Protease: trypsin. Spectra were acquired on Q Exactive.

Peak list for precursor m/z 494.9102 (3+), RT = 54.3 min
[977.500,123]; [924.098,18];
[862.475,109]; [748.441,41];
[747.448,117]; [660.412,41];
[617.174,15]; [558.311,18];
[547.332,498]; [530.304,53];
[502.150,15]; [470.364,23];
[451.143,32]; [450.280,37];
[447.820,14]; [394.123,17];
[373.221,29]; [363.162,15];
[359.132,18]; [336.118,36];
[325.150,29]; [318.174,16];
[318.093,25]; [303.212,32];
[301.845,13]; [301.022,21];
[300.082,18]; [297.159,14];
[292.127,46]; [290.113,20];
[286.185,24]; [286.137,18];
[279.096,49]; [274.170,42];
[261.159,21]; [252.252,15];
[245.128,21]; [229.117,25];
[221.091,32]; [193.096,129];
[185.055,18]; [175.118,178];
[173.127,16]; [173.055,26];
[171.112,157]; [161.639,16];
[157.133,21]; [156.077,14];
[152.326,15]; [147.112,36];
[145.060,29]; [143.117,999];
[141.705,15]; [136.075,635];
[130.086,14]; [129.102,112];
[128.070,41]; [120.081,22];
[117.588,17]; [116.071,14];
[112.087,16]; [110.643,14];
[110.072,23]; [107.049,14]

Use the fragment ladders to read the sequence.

The precursor ion (m/z 494.9102, charge 3+) has a neutral mass of 1481.709 Da.

From the C-terminus, the y series, with water plus one proton (19.018) as its origin:
y1 175.118: +156.100 = R
y2 303.212: +128.094 = K
y3 450.280: +147.068 = F
y4 547.332: +97.052 = P
y5 660.412: +113.080 = L/I
y6 747.448: +87.036 = S
y7 862.475: +115.027 = D
y8 977.500: +115.025 = D
Spacing between the final y ion and MH+: 505.22 = a stretch that the mass alone does not identify

b series, N-terminal end first, starting from the mass of a proton (1.007):
b2 171.112: +170.105 = perhaps A + V, or G + L/I (order unknown)
b3 286.137: +115.025 = D

From b 286.137, y 977.500 and the neutral mass: 220.09 = perhaps G + Y (order unknown)

So far the sequence reads [gap 170.105]D[gap 220.09]DDSLPFKR, with masses in place of the unread parts. L stands for leucine or isoleucine, which have the same mass.

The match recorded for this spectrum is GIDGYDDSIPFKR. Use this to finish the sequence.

- GI: calculated 170.106, observed 170.105
- GY: calculated 220.085, observed 220.09
The peptide's calculated mass is 1481.715 Da.

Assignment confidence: 99%
Peak annotations:
  112.087 imm(R-NH3)
  120.081 imm(F)
  136.075 imm(Y)
  143.117 a2
  145.060 internal DG-CO
  171.112 b2
  173.055 internal DG
  175.118 y1
  193.096 internal GY-CO
  221.091 internal GY
  229.117 internal ID
  245.128 internal PF
  274.170 y4++
  279.096 internal YD
  286.137 b3
  286.185 y2-NH3
  300.082 internal DDS-H2O
  303.212 y2
  318.093 internal DDS
  325.150 b4-H2O
  336.118 internal DGY
  373.221 internal PFK
  394.123 internal YDD
  450.280 y3
  451.143 internal DGYD
  530.304 y4-NH3
  547.332 y4
  660.412 y5
  747.448 y6
  862.475 y7
  977.500 y8